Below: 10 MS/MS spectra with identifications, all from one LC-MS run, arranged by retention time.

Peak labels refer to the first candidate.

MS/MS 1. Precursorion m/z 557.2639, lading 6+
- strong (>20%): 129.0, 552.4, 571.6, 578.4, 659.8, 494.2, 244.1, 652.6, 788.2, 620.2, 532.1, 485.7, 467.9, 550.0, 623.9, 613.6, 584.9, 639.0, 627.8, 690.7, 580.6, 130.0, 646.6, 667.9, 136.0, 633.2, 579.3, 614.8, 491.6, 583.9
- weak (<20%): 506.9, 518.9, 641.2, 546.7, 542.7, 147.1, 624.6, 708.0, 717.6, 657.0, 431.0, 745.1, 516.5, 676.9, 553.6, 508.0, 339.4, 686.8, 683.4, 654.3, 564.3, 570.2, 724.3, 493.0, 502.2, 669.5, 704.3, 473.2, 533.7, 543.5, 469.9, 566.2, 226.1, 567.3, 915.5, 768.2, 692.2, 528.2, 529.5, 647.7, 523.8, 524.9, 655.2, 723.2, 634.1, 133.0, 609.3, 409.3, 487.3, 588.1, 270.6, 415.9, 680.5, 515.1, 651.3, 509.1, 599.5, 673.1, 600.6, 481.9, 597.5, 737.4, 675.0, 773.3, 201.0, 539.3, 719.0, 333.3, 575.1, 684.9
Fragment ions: 147.1 y(1) +K, 244.1 y(2) +P, 652.6 y(18)(3+), 494.2 b(9)(2+), 578.4 b(11)(2+) +PA, 129.0 y(1)-H2O, 226.1 b(2) or y(2)-H2O, 788.2 y(7) or b(7)
Peptide call: KPESC(cam)GEKAPAVEPTHSTDASQKDDDEGKPK [0.99]

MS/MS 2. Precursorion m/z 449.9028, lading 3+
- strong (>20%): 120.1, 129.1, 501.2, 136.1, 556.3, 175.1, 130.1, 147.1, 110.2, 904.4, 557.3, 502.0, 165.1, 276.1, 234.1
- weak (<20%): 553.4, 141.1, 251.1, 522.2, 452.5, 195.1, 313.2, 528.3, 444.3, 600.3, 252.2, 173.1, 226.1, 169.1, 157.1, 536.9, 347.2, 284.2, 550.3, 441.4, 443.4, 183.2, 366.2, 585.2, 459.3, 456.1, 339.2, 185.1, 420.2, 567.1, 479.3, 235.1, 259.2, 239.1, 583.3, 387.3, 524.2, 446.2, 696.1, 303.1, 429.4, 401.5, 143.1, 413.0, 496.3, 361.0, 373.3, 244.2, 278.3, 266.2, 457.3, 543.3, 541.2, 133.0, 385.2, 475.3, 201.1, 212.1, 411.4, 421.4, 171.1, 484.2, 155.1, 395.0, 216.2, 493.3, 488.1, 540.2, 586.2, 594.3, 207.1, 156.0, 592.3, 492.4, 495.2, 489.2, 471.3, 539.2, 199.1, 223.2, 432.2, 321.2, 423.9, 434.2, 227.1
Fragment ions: 175.1 y(1) +R, 303.1 y(2) +Q, 459.3 y(4) +GV, 556.3 y(5) +P, 904.4 y(8) +PNH, 501.2 y(9)(2+) +P, 536.9 y(10)(2+) +A, 276.1 b(2) +FQ, 541.2 b(5) +APP, 157.1 y(1)-H2O, 385.2 y(3)-NH3, 539.2 y(5)-NH3, 524.2 b(5)-NH3, 347.2 b(3) or y(6)(2+), 120.1 Imm-F
Peptide call: FQAPPNHPGVQR [0.99]

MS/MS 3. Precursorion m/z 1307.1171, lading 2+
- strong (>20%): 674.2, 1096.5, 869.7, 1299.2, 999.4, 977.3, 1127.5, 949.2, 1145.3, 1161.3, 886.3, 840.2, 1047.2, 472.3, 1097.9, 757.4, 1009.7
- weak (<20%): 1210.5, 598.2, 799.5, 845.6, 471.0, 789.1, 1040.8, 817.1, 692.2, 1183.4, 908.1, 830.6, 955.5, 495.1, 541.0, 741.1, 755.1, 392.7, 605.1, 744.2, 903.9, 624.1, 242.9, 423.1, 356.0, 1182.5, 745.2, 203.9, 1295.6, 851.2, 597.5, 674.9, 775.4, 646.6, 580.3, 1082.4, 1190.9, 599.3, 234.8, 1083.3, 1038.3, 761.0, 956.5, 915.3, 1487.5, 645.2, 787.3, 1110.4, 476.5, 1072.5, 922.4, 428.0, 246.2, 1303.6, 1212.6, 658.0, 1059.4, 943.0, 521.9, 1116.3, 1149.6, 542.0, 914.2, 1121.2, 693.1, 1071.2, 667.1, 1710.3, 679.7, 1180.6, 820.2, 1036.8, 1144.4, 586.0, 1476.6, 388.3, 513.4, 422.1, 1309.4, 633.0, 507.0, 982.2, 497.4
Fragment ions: 234.8 y(2) +SE, 820.2 y(8), 674.2 b(6), 787.3 b(7) +L, 886.3 b(8) +V, 999.4 b(9) +L, 1127.5 b(10) +Q, 428.0 b(4)-NH3, 1110.4 b(10)-NH3
Peptide call: KTSQNDLVLQSSNKYSGLDNEGSE [0.90]

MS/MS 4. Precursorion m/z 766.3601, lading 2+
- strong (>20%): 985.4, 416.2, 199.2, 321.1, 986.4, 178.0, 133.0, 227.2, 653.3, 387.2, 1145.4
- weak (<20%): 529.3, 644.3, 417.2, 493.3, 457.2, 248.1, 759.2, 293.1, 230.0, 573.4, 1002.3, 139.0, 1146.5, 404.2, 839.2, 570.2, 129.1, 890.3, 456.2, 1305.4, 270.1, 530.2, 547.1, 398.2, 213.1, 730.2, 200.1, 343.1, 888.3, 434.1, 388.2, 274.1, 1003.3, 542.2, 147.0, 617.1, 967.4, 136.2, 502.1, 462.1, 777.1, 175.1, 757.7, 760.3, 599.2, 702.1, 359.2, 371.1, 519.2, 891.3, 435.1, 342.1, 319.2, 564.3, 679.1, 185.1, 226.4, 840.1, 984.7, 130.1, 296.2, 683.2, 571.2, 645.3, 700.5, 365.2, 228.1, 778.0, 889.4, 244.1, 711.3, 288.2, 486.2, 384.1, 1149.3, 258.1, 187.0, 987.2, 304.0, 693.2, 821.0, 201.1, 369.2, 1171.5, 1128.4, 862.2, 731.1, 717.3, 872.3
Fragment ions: 147.0 y(1) +K, 248.1 y(2) +T, 319.2 y(3) +A, 416.2 y(4) +P, 529.3 y(5) +I, 759.2 y(7) +DD, 985.4 y(9) +PE, 493.3 y(9)(2+), 1145.4 y(10) +C(cam), 573.4 y(10)(2+), 1305.4 y(11) +C(cam), 653.3 y(11)(2+), 227.2 b(2) +LI, 387.2 b(3) +C(cam), 547.1 b(4) +C(cam), 129.1 y(1)-H2O, 230.0 y(2)-H2O, 398.2 y(4)-H2O, 967.4 y(9)-H2O, 369.2 b(3)-H2O, 199.2 a(2), 359.2 a(3), 519.2 a(4), 644.3 y(6) or b(5), 388.2 b(3) 13C, 417.2 y(4) 13C, 530.2 y(5) 13C, 760.3 y(7) 13C, 986.4 y(9) 13C, 1146.5 y(10) 13C
Peptide call: LIC(cam)C(cam)PEDDIPATK [0.99]

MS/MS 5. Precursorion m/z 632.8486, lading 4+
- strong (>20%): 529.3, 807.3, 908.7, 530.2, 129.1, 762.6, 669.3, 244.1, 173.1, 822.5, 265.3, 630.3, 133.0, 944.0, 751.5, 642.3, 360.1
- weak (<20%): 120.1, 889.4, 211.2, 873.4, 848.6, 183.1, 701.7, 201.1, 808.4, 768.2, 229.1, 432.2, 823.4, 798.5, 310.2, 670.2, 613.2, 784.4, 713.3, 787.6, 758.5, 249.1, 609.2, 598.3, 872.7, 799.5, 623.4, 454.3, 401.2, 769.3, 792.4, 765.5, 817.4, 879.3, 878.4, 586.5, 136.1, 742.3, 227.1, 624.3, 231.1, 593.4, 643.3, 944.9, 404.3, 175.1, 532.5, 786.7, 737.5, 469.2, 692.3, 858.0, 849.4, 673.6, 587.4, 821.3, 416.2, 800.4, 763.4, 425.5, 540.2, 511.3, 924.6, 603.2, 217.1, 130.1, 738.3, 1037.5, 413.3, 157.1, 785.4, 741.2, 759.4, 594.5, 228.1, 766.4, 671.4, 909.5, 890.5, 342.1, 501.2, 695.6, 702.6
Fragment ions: 432.2 y(4), 529.3 y(5) +P, 642.3 y(6) +L, 713.3 y(7) +A, 784.4 y(8) +A, 924.6 y(18)(2+), 244.1 b(2) +DQ, 454.3 b(4) +PL, 758.5 b(14)(2+), 908.7 b(17)(2+) +TQA, 944.0 b(18)(2+) +A, 129.1 y(1)-H2O, 530.2 y(5) 13C, 643.3 y(6) 13C, 785.4 y(8) 13C
Peptide call: DQPLVKPILEAHSSTQAALPPSTK [0.99]

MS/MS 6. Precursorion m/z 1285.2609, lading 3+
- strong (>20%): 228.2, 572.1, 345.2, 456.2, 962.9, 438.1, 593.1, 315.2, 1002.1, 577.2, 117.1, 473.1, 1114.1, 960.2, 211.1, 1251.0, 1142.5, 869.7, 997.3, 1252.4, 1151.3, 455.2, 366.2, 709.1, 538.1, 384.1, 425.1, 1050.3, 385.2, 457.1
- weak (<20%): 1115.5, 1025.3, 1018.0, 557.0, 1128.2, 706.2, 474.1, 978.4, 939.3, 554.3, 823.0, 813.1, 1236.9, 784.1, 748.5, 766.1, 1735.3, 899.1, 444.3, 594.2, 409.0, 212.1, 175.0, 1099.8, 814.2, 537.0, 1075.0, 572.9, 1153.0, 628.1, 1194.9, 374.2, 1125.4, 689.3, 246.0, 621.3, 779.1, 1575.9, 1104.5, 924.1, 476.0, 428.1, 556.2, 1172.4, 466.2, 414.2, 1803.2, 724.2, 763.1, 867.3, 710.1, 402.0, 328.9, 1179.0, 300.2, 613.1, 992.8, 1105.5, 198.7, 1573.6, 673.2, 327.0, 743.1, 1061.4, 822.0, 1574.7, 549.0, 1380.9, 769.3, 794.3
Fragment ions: 175.0 y(1) +R, 409.0 y(3) +M(ox)S, 593.1 y(5) +AI, 822.0 y(7) +ND, 962.9 y(18)(2+), 1099.8 y(21)(2+) +TSS, 1251.0 y(24)(2+) +NST, 228.2 b(2) +VQ, 315.2 b(3) +S, 402.0 b(4) +S, 473.1 b(5) +A, 572.1 b(6) +V, 673.2 b(7) +T, 978.4 b(10) +SSM, 1115.5 b(22)(2+), 1573.6 b(31)(2+), 384.1 b(4)-H2O, 455.2 b(5)-H2O, 743.1 b(8)-NH3, 960.2 b(10)-H2O, 1125.4 y(10) or b(11), 572.9 b(6) 13C, 594.2 y(5) 13C
Peptide call: VQSSAVTSSMFVENSTTSSSVITSSSHTTTNDAIM(ox)SR [0.99]

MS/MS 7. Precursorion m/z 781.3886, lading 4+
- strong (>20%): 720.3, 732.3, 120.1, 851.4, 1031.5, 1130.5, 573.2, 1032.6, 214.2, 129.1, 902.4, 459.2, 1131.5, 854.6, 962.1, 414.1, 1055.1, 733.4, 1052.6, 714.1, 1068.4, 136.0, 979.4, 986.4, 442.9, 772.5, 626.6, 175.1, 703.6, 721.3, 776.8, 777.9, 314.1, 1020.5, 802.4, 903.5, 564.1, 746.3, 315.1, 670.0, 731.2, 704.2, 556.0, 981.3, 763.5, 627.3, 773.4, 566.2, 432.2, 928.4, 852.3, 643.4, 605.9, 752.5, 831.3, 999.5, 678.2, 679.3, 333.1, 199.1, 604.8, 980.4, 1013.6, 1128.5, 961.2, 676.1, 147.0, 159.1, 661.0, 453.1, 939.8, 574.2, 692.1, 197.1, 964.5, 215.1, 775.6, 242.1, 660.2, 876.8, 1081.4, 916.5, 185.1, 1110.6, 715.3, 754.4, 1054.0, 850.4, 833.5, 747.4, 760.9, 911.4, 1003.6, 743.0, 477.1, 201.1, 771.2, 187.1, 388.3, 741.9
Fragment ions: 175.1 y(1) +R, 388.3 y(3) +NV, 459.2 y(4) +A, 573.2 y(5) +N, 720.3 y(6) +F, 851.4 y(7) +M, 979.4 y(8) +Q, 1052.6 y(17)(2+), 242.1 b(2) +QL, 833.5 b(7), 627.3 b(11)(2+), 214.2 a(2), 776.8 precursor-H2O(4+), 120.1 Imm-F, 574.2 y(5) 13C, 721.3 y(6) 13C, 852.3 y(7) 13C, 980.4 y(8) 13C
Peptide call: QLLDLIHSVPHM(ox)THEQFTQMFNANVR [0.90] / QLLDLIHSVPHMTHEQFTQM(ox)FNANVR [0.05]
Localization is not certain.

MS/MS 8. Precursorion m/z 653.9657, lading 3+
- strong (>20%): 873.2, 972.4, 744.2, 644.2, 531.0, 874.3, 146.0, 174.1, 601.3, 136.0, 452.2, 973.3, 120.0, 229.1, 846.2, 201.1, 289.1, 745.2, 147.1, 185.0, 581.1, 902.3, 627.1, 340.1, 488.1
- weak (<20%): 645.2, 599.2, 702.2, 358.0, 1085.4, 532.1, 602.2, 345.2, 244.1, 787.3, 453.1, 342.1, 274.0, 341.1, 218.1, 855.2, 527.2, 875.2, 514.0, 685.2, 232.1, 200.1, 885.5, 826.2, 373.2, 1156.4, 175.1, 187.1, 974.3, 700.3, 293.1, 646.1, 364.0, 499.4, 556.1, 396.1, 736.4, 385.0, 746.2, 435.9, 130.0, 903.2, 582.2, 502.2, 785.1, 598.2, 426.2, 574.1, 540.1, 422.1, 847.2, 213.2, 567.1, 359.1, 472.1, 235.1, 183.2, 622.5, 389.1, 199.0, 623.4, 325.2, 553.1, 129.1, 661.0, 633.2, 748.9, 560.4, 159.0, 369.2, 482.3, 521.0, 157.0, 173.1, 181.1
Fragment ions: 218.1 y(2) +AK, 289.1 y(3) +A, 452.2 y(4) +Y, 581.1 y(5) +E, 744.2 y(6) +Y, 873.2 y(7) +E, 972.4 y(8) +V, 1085.4 y(9) +I, 1156.4 y(10) +A, 174.1 b(1) +(ac)-M, 531.0 b(4) +ENN, 644.2 b(5) +I, 514.0 b(4)-NH3, 627.1 b(5)-NH3, 146.0 a(1), 389.1 a(3), 136.0 Imm-Y, 532.1 b(4) 13C, 582.2 y(5) 13C, 645.2 b(5) 13C, 745.2 y(6) 13C, 874.3 y(7) 13C, 973.3 y(8) 13C
Peptide call: (ac)-MENNIC(cam)AIVEYEYAAK [0.99]

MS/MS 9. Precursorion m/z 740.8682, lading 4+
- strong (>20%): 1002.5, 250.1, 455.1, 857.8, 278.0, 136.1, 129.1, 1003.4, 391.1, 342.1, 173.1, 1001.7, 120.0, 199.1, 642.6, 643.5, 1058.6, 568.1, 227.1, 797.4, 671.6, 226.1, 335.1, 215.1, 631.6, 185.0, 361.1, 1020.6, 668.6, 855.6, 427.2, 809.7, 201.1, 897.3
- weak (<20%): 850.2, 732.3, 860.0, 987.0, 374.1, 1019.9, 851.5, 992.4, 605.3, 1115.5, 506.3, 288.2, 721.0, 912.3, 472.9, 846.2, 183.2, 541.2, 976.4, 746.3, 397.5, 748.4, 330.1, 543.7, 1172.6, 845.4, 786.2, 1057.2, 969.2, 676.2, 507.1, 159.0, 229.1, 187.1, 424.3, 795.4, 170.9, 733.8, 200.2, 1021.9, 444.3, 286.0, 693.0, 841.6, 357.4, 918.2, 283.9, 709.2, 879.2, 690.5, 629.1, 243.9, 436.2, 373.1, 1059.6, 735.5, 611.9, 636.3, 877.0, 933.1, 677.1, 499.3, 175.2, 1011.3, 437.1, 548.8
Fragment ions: 175.2 y(1) +R, 335.1 y(2) +C(cam), 1001.7 y(16)(2+), 1058.6 y(17)(2+) +L, 1172.6 y(19)(2+) +DL, 857.8 y(21)(3+) +PE, 278.0 b(2) +NY, 391.1 b(3) +L, 732.3 b(6) +PED, 845.4 b(7) +L, 933.1 b(16)(2+), 373.1 b(3)-H2O, 374.1 b(3)-NH3, 250.1 a(2), 120.0 Imm-F, 136.1 Imm-Y, 159.0 Imm-W
Peptide call: NYLPEDLLPSFLHLVIWGHEHDC(cam)R [0.99]

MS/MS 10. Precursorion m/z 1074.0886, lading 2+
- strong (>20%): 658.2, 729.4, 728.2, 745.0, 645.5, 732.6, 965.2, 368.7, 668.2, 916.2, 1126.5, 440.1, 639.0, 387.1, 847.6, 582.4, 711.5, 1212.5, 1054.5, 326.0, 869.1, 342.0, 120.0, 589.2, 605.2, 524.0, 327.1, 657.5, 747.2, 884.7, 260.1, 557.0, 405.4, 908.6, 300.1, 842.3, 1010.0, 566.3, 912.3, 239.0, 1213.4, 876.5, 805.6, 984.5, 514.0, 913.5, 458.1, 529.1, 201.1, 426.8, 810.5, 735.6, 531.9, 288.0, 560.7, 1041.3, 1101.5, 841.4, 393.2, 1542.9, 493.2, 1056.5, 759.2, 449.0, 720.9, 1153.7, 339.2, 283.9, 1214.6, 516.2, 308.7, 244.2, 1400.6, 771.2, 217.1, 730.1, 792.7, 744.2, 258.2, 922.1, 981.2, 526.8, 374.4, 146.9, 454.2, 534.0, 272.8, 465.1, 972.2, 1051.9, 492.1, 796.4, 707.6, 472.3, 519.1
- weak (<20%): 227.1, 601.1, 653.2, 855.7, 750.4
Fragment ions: 146.9 y(1) +K, 260.1 y(2) +L, 728.2 y(7), 841.4 y(8) +I, 912.3 y(9) +A, 1054.5 y(11) +AA, 1212.5 y(13) +SA, 1400.6 y(15) +ST, 1542.9 y(17) +AA, 201.1 b(2) +SL, 387.1 b(4) +AD, 458.1 b(5) +A, 605.2 b(6) +F, 747.2 b(8) +AA, 582.4 y(5)-H2O, 440.1 b(5)-H2O, 658.2 b(7)-H2O, 244.2 a(3), 657.5 y(14)(2+) or y(6), 120.0 Imm-F, 1213.4 y(13) 13C
Peptide call: SLADAFAASTSAAAAIAGLINLK [0.99]

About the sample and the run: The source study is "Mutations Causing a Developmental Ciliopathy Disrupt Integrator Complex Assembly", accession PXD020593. The study covers Drosophila melanogaster and Homo sapiens. Cleaved with trypsin. Analysis was carried out on Orbitrap Fusion. Fragment m/z values are accurate only to about 0.5.